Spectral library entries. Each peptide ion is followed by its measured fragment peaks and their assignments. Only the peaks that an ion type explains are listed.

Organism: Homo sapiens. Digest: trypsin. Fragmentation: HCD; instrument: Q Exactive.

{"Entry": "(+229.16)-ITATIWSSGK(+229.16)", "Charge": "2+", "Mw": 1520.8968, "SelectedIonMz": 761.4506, "masses": [230.170,376.276,343.254,793.442,616.387,607.364,315.259,515.339,1179.659,520.329,444.302,906.521,729.472,433.296,1078.602,598.377,1007.578,915.547,1002.586,159.091,588.394,701.471,711.462,487.346,497.330], "heights": [100.00,24.22,18.38,17.98,17.25,15.17,12.56,10.87,10.55,9.34,7.68,7.50,7.21,7.03,3.80,3.73,3.66,3.40,3.39,3.06,2.61,2.57,2.40,2.34,1.95], "label": ["tag ion","y1","b1","y5","b4","y4","a1","b3","y9","y3","b2","y6","b5","y2","y8","b4-H2O","y7","b6","b7","imm(W)","a4","a5","b5-H2O","a3","b3-H2O"]}
Probability correct: 0.90

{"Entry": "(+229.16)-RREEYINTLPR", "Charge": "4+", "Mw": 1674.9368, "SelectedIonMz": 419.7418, "masses": [272.171,175.119,267.490,230.170,400.732,255.145,595.826,482.264,136.076,392.218,158.092,271.690,486.303,321.845,538.806,385.255,397.554,473.750,587.314,600.346,582.333,637.845,336.211,327.698,637.347,254.161], "heights": [100.00,82.92,51.67,47.23,42.44,33.07,30.67,27.89,19.90,19.81,19.09,16.45,14.30,13.31,12.31,11.87,11.41,11.27,10.94,8.41,8.29,7.33,7.00,6.87,6.35,5.32], "label": ["y2","y1","b4³⁺","tag ion","b4²⁺","y2-NH3","b7²⁺","b5²⁺","imm(Y)","b4-NH3²⁺","y1-NH3","b2²⁺","y4","b5³⁺","b6²⁺","y3","b7³⁺","b5-NH3²⁺","b7-NH3²⁺","y5","y5-H2O","b8-H2O²⁺ iso1","b3²⁺","b3-NH3²⁺","b8-H2O²⁺","y2-H2O"]}
Probability correct: 0.99

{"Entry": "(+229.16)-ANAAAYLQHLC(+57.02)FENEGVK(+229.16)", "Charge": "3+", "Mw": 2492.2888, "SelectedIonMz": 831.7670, "masses": [791.425,628.362,230.170,1032.569,376.276,904.506,136.076,557.324,532.365,1211.593,775.451,585.316,1051.563,486.288,1324.672,661.410,475.344,251.150,223.155,763.433,301.208,120.081,641.858,415.251,643.397,529.331,1004.574,379.210,576.805,458.292,600.367,721.874,242.150,1461.739,1194.571,1169.628,731.372,273.212,876.513], "heights": [100.00,98.14,72.27,70.36,69.24,61.52,48.90,34.45,33.98,32.79,25.54,23.43,21.17,18.36,17.24,10.82,10.79,10.53,10.12,10.06,9.54,8.92,8.76,8.58,8.55,7.47,7.36,7.21,6.62,6.49,6.04,5.86,5.80,5.63,5.22,4.73,4.45,4.38,4.36], "label": ["b6","b5","tag ion","b8","y1","b7","imm(Y)","b4","y3","y8","y5","b9²⁺","y7","b3","y9","y4","y2","int. HL","int. HL-CO","a6","b1","imm(F)","b10²⁺","b2","y4-H2O","a4","a8","int. LQH","b9-NH3²⁺","a3","a5","b11²⁺","int. LQ","y10","y8-NH3","b9","y10²⁺","a1","a7"]}
Probability correct: 0.99

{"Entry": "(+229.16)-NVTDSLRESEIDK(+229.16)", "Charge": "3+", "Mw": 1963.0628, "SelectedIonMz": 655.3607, "masses": [230.170,376.276,659.356,653.364,344.213,491.302,794.905,604.386,746.386,820.464,443.283,508.289,415.286,246.156,680.848,544.328,949.501,733.427,649.690,859.466,761.401,316.218,649.356,998.551,201.123,173.128], "heights": [100.00,86.51,68.93,57.04,30.72,29.81,27.72,25.56,24.74,14.82,14.38,14.20,11.99,11.85,10.82,9.88,9.46,9.00,8.52,7.69,7.57,6.94,6.02,3.65,3.47,3.33], "label": ["tag ion","y1","b4","y9²⁺","b1","y2","b12²⁺","y3","b5","y5","b2","b7²⁺","a2","y2²⁺","b10²⁺","b3","y6","y4","p-NH3³⁺","b6","y11²⁺","a1","p-H2O³⁺","b7-NH3","int. VT","int. VT-CO"]}
Probability correct: 0.99

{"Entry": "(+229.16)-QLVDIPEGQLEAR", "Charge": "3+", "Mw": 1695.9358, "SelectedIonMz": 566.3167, "masses": [685.409,230.170,899.459,673.363,471.313,358.229,802.406,246.156,242.150,199.108,175.119,570.381,798.493,330.234,227.103,488.282,443.318,412.183,284.124,784.394,375.199,186.087,616.340,158.092,215.103,450.233,471.259,770.500], "heights": [100.00,33.23,32.98,31.05,30.47,28.59,22.81,14.64,14.00,12.49,11.71,11.65,7.59,7.26,7.15,5.57,5.08,4.86,4.72,4.57,4.28,4.01,3.73,3.43,3.09,3.09,2.76,1.86], "label": ["b4","tag ion","y8","y6","b2","b1","y7","y2","int. QL","int. PE-CO","y1","b3","b5","a1","int. PE","y4","a2","int. PEGQ","int. PEG","y7-H2O","y3","int. GQ","y5","y1-NH3","int. VD","y8²⁺","y4-NH3","a5"]}
Probability correct: 0.99